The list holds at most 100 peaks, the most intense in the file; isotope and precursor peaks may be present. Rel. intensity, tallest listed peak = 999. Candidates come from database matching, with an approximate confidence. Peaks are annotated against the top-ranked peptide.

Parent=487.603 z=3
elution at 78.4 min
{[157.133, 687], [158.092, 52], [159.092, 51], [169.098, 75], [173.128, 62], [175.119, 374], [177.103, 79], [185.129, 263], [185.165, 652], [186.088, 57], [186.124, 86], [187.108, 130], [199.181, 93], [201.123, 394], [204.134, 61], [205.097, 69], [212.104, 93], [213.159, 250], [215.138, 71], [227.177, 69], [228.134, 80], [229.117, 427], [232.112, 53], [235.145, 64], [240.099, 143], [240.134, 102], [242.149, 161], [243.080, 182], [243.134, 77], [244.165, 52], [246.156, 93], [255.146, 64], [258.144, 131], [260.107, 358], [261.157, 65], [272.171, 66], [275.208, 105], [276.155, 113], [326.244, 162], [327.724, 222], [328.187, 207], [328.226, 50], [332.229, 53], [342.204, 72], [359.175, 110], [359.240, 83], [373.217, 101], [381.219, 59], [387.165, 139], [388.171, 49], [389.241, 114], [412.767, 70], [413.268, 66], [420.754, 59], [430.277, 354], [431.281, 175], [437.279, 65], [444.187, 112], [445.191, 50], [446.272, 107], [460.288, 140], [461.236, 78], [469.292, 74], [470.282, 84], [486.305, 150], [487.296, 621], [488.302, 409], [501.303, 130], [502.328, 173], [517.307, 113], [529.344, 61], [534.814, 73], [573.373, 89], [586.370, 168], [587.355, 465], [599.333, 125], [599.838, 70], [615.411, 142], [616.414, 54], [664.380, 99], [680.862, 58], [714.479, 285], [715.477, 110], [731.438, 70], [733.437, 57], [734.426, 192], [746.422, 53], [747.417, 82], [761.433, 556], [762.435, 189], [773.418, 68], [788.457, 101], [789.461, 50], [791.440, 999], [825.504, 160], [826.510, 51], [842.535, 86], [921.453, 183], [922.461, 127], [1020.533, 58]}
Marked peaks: y2 +GK at 204.134 | y3 +G at 261.157 | y4 +K(+57.02) at 446.272 | y5 +A at 517.307 | y6 +F at 664.380 | y7 +P at 761.433 | y7++ at 381.219 | y8 +C(+57.02) at 921.453 | y8++ at 461.236 | y9 +V at 1020.533 | b2 +VI at 213.159 | b3 +D at 328.187 | y2-H2O at 186.124 | y2-NH3 at 187.108 | a2 at 185.165 | y7 isotope at 762.435 | y8 isotope at 922.461
Interpretation: VIDLVC(+57.02)PFAK(+57.02)GGK
Assignment confidence: low, 60%
Competing matches: VIDLVC(+57.02)PFAKGGK(+57.02) (very low, 15%); anything else (very low, 25%)
Positional isomers that this scan does not fully resolve.

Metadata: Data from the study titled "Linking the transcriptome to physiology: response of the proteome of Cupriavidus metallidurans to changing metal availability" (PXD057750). The biological material was derived from Cupriavidus metallidurans CH34. The sample: medium: Tris-buffered mineral salt medium with sodium gluconate. The proteins underwent trypsin digestion. MS/MS on Orbitrap Exploris 480, fragmentation by HCD.